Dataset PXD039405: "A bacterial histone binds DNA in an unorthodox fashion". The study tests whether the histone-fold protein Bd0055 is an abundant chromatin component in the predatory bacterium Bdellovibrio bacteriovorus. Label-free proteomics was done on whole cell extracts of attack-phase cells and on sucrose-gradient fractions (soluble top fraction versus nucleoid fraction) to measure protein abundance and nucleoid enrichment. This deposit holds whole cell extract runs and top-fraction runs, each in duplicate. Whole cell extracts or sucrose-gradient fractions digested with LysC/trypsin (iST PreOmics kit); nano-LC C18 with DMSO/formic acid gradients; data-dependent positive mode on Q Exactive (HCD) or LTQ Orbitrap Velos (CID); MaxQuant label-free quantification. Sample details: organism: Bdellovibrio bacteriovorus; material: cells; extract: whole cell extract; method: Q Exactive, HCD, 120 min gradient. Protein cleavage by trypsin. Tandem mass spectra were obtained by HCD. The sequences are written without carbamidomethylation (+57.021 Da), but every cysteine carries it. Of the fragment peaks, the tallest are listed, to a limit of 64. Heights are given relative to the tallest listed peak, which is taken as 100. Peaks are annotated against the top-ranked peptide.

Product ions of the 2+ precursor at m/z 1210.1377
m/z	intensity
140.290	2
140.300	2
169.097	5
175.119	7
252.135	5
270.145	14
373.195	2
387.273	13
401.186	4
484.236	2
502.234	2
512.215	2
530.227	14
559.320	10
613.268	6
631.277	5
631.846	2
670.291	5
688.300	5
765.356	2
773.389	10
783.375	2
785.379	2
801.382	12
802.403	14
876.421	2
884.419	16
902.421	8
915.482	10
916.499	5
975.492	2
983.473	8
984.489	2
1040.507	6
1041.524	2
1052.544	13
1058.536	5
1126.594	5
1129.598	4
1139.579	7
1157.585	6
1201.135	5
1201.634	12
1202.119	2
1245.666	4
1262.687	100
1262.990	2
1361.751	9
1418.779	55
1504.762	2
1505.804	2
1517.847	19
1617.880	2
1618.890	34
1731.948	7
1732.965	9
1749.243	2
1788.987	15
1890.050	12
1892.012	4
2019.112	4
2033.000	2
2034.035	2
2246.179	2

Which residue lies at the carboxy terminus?
R (arginine).

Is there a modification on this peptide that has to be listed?
No.

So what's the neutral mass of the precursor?
2418.261 Da, where the mass equals 2 times (m/z − 1.00728).

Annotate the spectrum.
| m/z | ion |
|---|---|
| 169.097 | b2 |
| 175.119 | y1 |
| 252.135 | b3-H2O |
| 270.145 | b3 |
| 387.273 | y3 |
| 401.186 | b4 |
| 502.234 | a5 |
| 512.215 | b5-H2O |
| 530.227 | b5 |
| 559.320 | y5 |
| 613.268 | b6-H2O |
| 631.277 | b6 |
| 631.846 | y11++ |
| 670.291 | b7-H2O |
| 688.300 | b7 |
| 773.389 | a8 |
| 783.375 | b8-H2O |
| 785.379 | y7-NH3 |
| 801.382 | b8 |
| 802.403 | y7 |
| 884.419 | b9-H2O |
| 902.421 | b9 |
| 915.482 | y8 |
| 983.473 | b10-H2O |
| 1040.507 | b11-H2O |
| 1052.544 | y9 |
| 1129.598 | a12 |
| 1139.579 | b12-H2O |
| 1157.585 | b12 |
| 1201.135 | p-H2O++ |
| 1201.634 | p-NH3++ |
| 1245.666 | y11-NH3 |
| 1262.687 | y11 |
| 1361.751 | y12 |
| 1418.779 | y13 |
| 1504.762 | b15 |
| 1517.847 | y14 |
| 1617.880 | b16 |
| 1618.890 | y15 |
| 1788.987 | y17 |
| 1890.050 | y18 |
| 2019.112 | y19 |
| 2033.000 | b20 |

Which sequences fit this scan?
PATMETGLTVGVPLHINEGDVLR - almost certain

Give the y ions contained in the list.
y1, y3, y5, y7, y8, y9, y11, y12, y13, y14, y15, y17, y18 and y19.